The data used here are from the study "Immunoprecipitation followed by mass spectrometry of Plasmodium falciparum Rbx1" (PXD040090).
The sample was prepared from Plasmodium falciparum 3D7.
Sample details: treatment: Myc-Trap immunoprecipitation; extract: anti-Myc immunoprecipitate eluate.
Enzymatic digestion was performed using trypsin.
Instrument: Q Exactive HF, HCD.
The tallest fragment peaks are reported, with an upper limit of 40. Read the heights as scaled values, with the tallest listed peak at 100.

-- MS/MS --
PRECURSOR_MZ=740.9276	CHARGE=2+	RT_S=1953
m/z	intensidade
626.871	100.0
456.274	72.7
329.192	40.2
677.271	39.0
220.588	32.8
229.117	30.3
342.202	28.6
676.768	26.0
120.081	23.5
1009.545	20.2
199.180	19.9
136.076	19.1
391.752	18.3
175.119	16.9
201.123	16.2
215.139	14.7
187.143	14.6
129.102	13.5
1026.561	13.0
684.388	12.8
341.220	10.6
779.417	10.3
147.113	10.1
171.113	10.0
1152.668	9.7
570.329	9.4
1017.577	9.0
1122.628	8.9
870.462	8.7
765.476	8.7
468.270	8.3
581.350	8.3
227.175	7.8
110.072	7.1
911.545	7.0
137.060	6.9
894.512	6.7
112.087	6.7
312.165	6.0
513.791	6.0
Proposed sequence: IDLIDEALLRPGR
Chance of being right: 0.50
Lower-ranked matches: IDILDEALLRPGR, 0.50
Identified fragments for the first candidate: 112.087 immonium R-NH3, 175.119 y1, 199.180 internal-LI-CO, 201.123 a2, 227.175 internal-LI, 229.117 b2, 312.165 y3-NH3, 329.192 y3, 342.202 b3, 391.752 y7++, 456.274 y8++, 468.270 y4-NH3, 513.791 y9++, 570.329 y10++, 581.350 y5-NH3, 626.871 y11++, 684.388 y12++, 765.476 y7-NH3, 894.512 y8-NH3, 911.545 y8, 1009.545 y9-NH3, 1026.561 y9, 1122.628 y10-NH3, 1152.668 b10